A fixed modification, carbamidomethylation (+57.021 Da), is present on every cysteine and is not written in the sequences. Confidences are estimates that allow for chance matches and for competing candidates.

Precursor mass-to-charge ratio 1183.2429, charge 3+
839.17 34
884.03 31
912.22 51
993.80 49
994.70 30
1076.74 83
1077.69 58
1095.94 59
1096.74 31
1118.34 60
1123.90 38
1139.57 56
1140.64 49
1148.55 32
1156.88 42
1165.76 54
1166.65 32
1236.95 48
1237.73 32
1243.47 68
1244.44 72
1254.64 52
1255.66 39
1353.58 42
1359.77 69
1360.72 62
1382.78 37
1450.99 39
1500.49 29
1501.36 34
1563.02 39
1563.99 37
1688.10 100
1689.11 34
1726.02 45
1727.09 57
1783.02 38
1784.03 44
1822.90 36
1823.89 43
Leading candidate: ARLPYTVFQPLYIYGPNTAKDCEQWFVDR, probability 90%
Theoretical neutral mass: 3546.7394 Da
Explained intensity: 46%
Cleavages seen: 7 of 28
Order not shown by the fragments: A1-Q9, P10-I13, P16-A19, C22-R29
Peaks accounted for: 912.22 y15^2 | 993.80 y16^2 | 1076.74 b9 | 1077.69 b9+i | 1139.57 y8 | 1140.64 y8+i | 1236.95 y20^2 | 1254.64 y9 | 1255.66 y9+i | 1382.78 y10 | 1563.02 b13 | 1563.99 b13+i | 1726.02 b14 | 1727.09 b14+i | 1783.02 b15 | 1784.03 b15+i | 1822.90 y15 | 1823.89 y15+i

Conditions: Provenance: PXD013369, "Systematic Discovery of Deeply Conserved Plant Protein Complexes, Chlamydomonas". The sample originates from Chlamydomonas reinhardtii. Experimental condition: run type: fraction series; strain: UTEX 2337 (cell wall-less); material: whole cells; extract: nuclear extract (CelLytic PN kit); method: size exclusion fractionation (BioSep-SEC-s4000), Orbitrap Fusion; fraction: 34. The protein sample was treated with trypsin for digestion. Low-resolution MS/MS; allow 0.5 m/z on fragment masses.